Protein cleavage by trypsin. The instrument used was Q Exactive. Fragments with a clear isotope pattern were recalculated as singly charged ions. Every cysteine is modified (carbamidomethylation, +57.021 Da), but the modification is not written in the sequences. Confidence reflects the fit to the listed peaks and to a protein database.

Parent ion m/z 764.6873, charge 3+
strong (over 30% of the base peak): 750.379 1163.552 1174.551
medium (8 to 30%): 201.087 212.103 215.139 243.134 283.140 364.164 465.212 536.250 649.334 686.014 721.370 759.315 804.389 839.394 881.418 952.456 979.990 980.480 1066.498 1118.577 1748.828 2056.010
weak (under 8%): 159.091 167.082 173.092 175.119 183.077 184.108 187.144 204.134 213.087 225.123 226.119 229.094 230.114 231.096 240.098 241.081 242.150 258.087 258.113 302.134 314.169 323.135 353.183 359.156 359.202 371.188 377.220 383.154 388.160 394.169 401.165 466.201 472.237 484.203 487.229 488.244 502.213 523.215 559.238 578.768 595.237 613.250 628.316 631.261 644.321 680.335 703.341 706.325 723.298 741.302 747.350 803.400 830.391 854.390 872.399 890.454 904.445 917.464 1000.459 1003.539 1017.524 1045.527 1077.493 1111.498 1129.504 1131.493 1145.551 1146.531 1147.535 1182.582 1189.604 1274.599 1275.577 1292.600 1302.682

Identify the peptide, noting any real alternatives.
EAAETEQIQEPNAMTLATCGK (0.99)

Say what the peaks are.
m/z 173.092: a_2
m/z 183.077: b_2-H2O
m/z 184.108: int. PN-CO
m/z 187.144: int. TL-CO
m/z 201.087: b_2
m/z 204.134: y_2
m/z 212.103: int. PN
m/z 213.087: int. ET-H2O
m/z 215.139: int. TL
m/z 231.096: int. ET
m/z 242.150: int. QI
m/z 283.140: int. PNA
m/z 302.134: int. AET
m/z 359.156: int. TEQ
m/z 364.164: y_3
m/z 383.154: b_4-H2O
m/z 401.165: b_4
m/z 465.212: y_4
m/z 472.237: int. TEQI
m/z 484.203: b_5-H2O
m/z 502.213: b_5
m/z 536.250: y_5
m/z 613.250: b_6-H2O
m/z 628.316: int. PNAMTL
m/z 631.261: b_6
m/z 649.334: y_6
m/z 741.302: b_7-H2O
m/z 750.379: y_7
m/z 759.315: b_7
m/z 854.390: b_8-H2O
m/z 872.399: b_8
m/z 881.418: y_8
m/z 952.456: y_9
m/z 1000.459: b_9
m/z 1066.498: y_10
m/z 1111.498: b_10-H2O
m/z 1129.504: b_10
m/z 1145.551: y_11-H2O
m/z 1146.531: y_11-NH3
m/z 1147.535: y_11-NH3 13C
m/z 1163.552: y_11
m/z 1275.577: y_12-NH3
m/z 1292.600: y_12

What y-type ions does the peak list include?
y2, y3, y4, y5, y6, y7, y8, y9, y10, y11 and y12.

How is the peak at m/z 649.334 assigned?
The ion y_6 gives the peak at m/z 649.334; it corresponds to the last 6 residues (LATCGK), charge 1+.